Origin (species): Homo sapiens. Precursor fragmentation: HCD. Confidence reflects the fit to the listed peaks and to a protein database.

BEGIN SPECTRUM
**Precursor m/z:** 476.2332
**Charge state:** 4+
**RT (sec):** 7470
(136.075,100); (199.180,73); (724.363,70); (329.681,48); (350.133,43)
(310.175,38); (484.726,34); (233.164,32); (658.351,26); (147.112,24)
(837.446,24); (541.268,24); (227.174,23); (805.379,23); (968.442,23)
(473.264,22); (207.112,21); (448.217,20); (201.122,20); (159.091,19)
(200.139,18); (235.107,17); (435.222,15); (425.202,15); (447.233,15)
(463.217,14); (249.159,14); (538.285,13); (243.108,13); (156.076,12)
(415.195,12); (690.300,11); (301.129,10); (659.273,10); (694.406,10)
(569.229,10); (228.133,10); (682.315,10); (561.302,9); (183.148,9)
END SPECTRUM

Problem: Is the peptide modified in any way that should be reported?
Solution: None to report.

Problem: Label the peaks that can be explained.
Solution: 147.112 -> y1 +K; 310.175 -> y2 +Y; 447.233 -> y3 +H; 805.379 -> y6 +DKD; 968.442 -> y7 +Y; 484.726 -> y7(2+); 541.268 -> y8(2+) +L; 235.107 -> b2 +YA; 350.133 -> b3 +D; 463.217 -> b4 +L; 207.112 -> a2; 435.222 -> a4; 199.180 -> internal IL-CO; 200.139 -> internal NI-CO; 227.174 -> internal IL; 228.133 -> internal NI; 301.129 -> internal HY; 136.075 -> imm. Y

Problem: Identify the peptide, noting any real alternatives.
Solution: YADLMNILYDKDHYK
Confidence in the match: 0.99

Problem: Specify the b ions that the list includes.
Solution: b2, b3 and b4.